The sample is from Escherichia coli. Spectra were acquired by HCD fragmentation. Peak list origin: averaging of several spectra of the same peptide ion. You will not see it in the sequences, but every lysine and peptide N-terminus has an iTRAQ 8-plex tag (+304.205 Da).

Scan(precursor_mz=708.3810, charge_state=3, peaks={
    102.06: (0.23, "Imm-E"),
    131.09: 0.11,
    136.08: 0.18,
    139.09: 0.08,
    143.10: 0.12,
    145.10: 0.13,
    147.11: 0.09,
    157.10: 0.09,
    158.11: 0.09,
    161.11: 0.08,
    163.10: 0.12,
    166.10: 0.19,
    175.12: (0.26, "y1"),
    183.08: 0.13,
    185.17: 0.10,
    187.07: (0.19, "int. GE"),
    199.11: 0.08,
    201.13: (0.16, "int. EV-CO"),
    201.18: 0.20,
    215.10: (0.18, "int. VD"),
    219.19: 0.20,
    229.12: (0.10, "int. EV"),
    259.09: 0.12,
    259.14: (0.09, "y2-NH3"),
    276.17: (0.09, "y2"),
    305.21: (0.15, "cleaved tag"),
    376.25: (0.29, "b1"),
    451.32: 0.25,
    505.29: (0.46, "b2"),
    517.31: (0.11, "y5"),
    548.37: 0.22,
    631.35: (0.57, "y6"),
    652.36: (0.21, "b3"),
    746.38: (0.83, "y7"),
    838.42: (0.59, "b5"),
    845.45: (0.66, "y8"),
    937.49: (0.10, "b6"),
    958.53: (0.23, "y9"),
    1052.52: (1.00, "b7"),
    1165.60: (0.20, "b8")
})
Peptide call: AEFGEVDILVN[Deamidated]NAGITR (secure)
Modified residues: deamidation on N11
Matched intensity: 72%
Protein match: 3-oxoacyl-[acyl-carrier-protein] reductase FabG (fabG, P0AEK2)
Position in protein: 75-91
Taxon: Escherichia coli
Residues the ladder does not order: G4-E5, A13-I15